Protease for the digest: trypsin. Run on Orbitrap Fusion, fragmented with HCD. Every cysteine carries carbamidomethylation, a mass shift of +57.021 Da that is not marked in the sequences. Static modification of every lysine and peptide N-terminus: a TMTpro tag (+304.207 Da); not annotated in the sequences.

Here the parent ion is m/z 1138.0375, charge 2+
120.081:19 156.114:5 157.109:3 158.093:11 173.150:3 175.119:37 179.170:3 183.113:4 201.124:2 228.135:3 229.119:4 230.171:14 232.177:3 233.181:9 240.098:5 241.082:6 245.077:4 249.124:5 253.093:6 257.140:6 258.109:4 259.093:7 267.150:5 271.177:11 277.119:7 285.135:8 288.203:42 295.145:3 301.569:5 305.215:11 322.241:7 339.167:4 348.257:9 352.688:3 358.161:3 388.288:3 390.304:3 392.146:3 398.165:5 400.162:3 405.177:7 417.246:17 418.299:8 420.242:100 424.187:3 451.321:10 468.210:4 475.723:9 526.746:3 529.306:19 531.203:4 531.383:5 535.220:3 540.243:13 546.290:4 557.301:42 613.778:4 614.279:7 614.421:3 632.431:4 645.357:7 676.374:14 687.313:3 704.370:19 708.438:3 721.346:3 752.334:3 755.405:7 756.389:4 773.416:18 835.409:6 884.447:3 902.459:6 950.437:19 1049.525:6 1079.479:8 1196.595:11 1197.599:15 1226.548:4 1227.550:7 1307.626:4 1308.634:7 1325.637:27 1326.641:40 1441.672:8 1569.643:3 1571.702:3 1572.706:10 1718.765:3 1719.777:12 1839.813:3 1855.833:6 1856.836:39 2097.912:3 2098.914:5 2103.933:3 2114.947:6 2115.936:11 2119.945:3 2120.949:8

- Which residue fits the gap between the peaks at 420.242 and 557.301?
  Gap of 137.059 observed, consistent with residue mass 137.059 for histidine (H).

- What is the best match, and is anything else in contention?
  DHFMDEFFEQVEEIR (almost certain)

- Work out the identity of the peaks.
  imm F 120.08 | y1-18 157.11 | y1-17 158.09 | y1 175.12 | int VE-28 201.12 | int QV 228.14 | int VE 229.12 | int EQ-18 240.10 | int EE-18 241.08 | int DE 245.08 | int EF-28 249.12 | int HF-28 257.14 | int EQ 258.11 | int EE 259.09 | int FF-28 267.15 | y2-17 271.18 | int EF 277.12 | int HF 285.14 | y2 288.20 | int FF 295.15 | intact tag 305.22 | int VEE 358.16 | int DEF 392.15 | int FEQ 405.18 | y3 417.25 | b1 420.24 | int EFF 424.19 | a2 529.31 | int HFMD 531.20 | y4 546.29 | b2 557.30 | b7^2 613.78 | y5 645.36 | a3 676.37 | b8^2 687.31 | b3 704.37 | y6-18 755.41 | y6-17 756.39 | y6 773.42 | b4 835.41 | y7-18 884.45 | y7 902.46 | b5 950.44 | y8 1049.53 | b6 1079.48 | y9 1196.60 | y9 M+1 1197.60 | b7 1226.55 | y10-18 1307.63 | y10 1325.64 | y10 M+1 1326.64 | y12 1571.70 | y13 1718.77 | y14 1855.83

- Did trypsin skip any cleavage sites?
  Count: 0.

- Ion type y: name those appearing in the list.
  y1, y2, y3, y4, y5, y6, y7, y8, y9, y10, y12, y13 and y14.